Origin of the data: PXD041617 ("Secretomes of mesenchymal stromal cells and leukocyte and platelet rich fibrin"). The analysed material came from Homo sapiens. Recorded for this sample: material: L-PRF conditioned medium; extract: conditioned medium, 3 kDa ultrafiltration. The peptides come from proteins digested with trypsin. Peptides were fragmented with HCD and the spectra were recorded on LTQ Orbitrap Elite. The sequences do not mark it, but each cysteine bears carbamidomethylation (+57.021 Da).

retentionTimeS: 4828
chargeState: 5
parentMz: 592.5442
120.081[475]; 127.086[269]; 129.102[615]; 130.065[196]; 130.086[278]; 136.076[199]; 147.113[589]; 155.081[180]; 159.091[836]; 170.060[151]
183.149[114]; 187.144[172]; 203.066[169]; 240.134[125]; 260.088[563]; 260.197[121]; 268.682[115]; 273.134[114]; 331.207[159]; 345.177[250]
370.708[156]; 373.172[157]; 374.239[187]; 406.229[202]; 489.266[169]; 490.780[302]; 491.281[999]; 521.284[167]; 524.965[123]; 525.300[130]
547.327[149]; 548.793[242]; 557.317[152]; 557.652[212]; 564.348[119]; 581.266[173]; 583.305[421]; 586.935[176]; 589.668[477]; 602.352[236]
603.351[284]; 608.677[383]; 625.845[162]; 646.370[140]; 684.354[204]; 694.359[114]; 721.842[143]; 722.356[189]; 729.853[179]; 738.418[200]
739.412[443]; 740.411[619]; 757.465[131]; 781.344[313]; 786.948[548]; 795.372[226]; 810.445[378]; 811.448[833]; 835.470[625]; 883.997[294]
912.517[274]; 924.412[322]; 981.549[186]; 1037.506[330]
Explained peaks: b2-18^2 = 120.081 | y1-18 = 129.102 | y1-17 = 130.086 | y1 = 147.113 | b2-17 = 240.134 | b6^2 = 331.207 | y14^3 = 524.965 | y14^3 iso1 = 525.300 | b5-17 = 547.327 | y15^3 = 557.317 | y15^3 iso1 = 557.652 | b5 = 564.348 | y16^3 = 589.668 | y17^3 = 608.677 | y11^2 = 625.845 | y18^3 = 646.370 | y13^2 = 738.418 | b7-17 = 757.465 | y14^2 = 786.948 | y15^2 = 835.470 | y16^2 = 883.997 | y17^2 = 912.517
Sequence: QKPLPPLFTLGPPPPKPNRPPNVDLTK 0.90
Calculated monoisotopic mass: 2957.6855 Da
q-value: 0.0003
Protein: FYN-binding protein 1 (FYB1, O15117)
Organism: Homo sapiens
Residues whose order the peaks leave open: Q1-P5, L7-T9, P15-K16, P17-T26